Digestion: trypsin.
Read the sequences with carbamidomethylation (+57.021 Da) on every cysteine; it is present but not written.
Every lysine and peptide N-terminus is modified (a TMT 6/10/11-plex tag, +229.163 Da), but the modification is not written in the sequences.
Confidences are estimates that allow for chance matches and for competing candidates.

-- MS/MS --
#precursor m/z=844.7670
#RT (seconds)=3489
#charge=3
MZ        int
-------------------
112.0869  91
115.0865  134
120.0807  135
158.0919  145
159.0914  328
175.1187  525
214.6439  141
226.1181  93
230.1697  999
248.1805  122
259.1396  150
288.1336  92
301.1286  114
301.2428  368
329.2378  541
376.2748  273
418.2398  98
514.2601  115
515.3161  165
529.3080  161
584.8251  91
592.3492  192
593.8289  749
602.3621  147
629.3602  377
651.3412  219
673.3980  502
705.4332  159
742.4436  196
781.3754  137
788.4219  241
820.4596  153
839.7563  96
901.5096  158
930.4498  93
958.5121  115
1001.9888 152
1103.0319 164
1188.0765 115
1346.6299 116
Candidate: VWNITEGSDDERIDAAIAATR (99%)
Modified residues: only the fixed ones
Molecular formula: C105[13C]4H175N30[15N]O38
Monoisotopic mass: 2531.2819 Da
Error: -1.1 ppm
Matched intensity: 75%
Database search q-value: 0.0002
Residues the ladder does not order: T5-D9, A16-I17, A18-T20
Annotated peaks: y1 at 175.1187; y4 at 418.2398; y6 at 602.3621; y7 at 673.3980; y8 at 788.4219; y9 at 901.5096; y10++ at 529.3080; y11++ at 593.8289; y12++ at 651.3412; b1 at 329.2378; b2 at 515.3161; b3 at 629.3602; b4 at 742.4436; b10 at 1346.6299; b14++ at 930.4498; y1-NH3 at 158.0919; y2-NH3 at 259.1396; y11-H2O++ at 584.8251; a1 at 301.2428; internal WN at 301.1286; internal DERI at 514.2601; imm. R-NH3 at 112.0869; imm. W at 159.0914; intact tag at 230.1697